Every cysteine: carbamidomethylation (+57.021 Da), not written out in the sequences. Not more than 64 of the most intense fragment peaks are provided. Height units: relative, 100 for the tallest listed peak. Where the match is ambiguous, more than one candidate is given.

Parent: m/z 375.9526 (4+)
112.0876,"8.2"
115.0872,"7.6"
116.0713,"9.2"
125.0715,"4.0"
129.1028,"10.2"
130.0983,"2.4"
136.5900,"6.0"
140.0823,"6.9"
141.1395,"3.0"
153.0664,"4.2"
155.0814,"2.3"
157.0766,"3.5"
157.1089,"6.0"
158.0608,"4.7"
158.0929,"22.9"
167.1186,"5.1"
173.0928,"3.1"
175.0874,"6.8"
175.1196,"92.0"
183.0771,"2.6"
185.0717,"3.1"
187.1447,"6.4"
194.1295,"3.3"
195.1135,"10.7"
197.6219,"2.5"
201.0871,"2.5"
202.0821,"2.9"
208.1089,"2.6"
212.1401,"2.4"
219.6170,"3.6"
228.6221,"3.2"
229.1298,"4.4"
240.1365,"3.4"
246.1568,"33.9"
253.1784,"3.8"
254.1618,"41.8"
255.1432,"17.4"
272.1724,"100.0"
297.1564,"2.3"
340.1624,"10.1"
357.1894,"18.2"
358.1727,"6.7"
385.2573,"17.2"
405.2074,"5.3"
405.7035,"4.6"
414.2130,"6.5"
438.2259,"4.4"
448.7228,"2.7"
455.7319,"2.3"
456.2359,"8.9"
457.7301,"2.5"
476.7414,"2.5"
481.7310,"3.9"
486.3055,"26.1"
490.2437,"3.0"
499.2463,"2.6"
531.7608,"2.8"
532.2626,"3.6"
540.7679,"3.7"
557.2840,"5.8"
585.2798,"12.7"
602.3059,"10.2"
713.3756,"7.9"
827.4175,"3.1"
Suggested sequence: RPW[+15.9949]EKNSTTLPR 0.60 or RP[+15.9949]WEKNSTTLPR 0.25
The peaks do not settle the modification site.
Protein: Vasodilator-stimulated phosphoprotein (VASP, P50552)
Taxon: Homo sapiens
Measured neutral mass: 1499.781 Da
Ions assigned under the best match:
y2	272.1724
y1	175.1196
b2	254.1618
y4	486.3055
y1-NH3	158.0929
b5++	357.1894
y2-NH3	255.1432
y3	385.2573
b4	585.2798
b3	456.2359
Imm-R-NH3	112.0876
b5	713.3756
b6++	414.2130
y1-H2O	157.1089
y2++	136.5900
a4	557.2840
b6-H2O++	405.2074
b6-NH3++	405.7035
b3-H2O	438.2259
b3-H2O++	219.6170
b3++	228.6221
b6	827.4175
internal-NS	202.0821
b7-H2O++	448.7228
b8-H2O++	499.2463
b7++	457.7301

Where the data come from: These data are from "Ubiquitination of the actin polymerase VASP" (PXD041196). The sample originates from Homo sapiens. Sample conditions: strain: HEK293; material: immunoprecipitated Myc-VASP gel band; genotype: overexpression of Myc-tagged human VASP; treatment: MG-132; dose: 10 µM; time: 1 h; extract: Myc immunoprecipitation. Digestion: trypsin. Spectra from Q Exactive HF, fragmentation method HCD.